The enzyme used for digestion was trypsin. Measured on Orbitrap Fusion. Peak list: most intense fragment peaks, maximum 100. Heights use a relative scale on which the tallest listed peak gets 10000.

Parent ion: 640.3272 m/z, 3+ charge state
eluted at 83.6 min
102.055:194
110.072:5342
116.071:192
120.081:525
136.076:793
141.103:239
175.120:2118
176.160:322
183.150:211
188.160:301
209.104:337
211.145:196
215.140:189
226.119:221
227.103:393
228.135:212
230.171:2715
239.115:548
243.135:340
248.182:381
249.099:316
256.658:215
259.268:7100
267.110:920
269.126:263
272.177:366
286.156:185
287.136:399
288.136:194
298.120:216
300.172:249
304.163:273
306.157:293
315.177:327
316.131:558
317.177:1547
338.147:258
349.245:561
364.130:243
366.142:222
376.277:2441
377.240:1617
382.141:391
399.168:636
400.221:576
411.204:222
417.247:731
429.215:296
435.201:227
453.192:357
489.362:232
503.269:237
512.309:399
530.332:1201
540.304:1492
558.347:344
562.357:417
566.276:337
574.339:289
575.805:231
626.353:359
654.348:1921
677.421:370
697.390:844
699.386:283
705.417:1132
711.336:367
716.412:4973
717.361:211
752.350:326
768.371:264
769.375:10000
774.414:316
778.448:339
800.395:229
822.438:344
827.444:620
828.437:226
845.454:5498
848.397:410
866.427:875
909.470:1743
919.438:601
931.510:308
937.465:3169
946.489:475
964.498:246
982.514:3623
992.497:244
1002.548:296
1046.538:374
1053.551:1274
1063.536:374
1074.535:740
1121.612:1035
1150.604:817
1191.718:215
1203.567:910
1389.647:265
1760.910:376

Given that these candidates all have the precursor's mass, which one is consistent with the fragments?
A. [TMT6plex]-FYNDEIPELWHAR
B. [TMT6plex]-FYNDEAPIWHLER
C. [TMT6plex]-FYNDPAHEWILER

The peptide is [TMT6plex]-FYNDPAHEWILER (C). Matched ions (b and y): 7 for A, 9 for B and 18 for C.

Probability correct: 0.99
Peak labels: [(102.06, "immonium E"), (110.07, "immonium H"), (120.08, "immonium F"), (136.08, "immonium Y"), (175.12, "y_1+"), (209.10, "internal AH"), (215.14, "internal LE-CO"), (230.17, "intact tag"), (239.12, "internal HE-CO"), (243.14, "internal LE"), (249.10, "internal HE-H2O"), (267.11, "internal HE"), (272.18, "internal WI-CO"), (286.16, "y_2-H2O+"), (287.14, "y_2-NH3+"), (288.14, "internal EW-CO"), (298.12, "internal EW-H2O"), (300.17, "internal WI"), (304.16, "y_2+"), (306.16, "internal PAH"), (316.13, "internal EW"), (338.15, "internal AHE"), (349.25, "a_1+"), (377.24, "b_1+"), (400.22, "y_3-NH3+"), (411.20, "internal EWI-H2O"), (417.25, "y_3+"), (429.22, "internal EWI"), (435.20, "internal PAHE"), (453.19, "internal HEW"), (512.31, "a_2+"), (530.33, "y_4+"), (540.30, "b_2+"), (566.28, "internal HEWI"), (575.81, "y_9++"), (626.35, "a_3+"), (654.35, "b_3+"), (699.39, "y_5-NH3+"), (716.41, "y_5+"), (752.35, "b_4-NH3+"), (769.38, "b_4+"), (827.44, "y_6-H2O+"), (845.45, "y_6+"), (866.43, "b_5+"), (909.47, "a_6+"), (937.47, "b_6+"), (964.50, "y_7-H2O+"), (982.51, "y_7+"), (1053.55, "y_8+"), (1150.60, "y_9+"), (1203.57, "b_8+"), (1389.65, "b_9+")]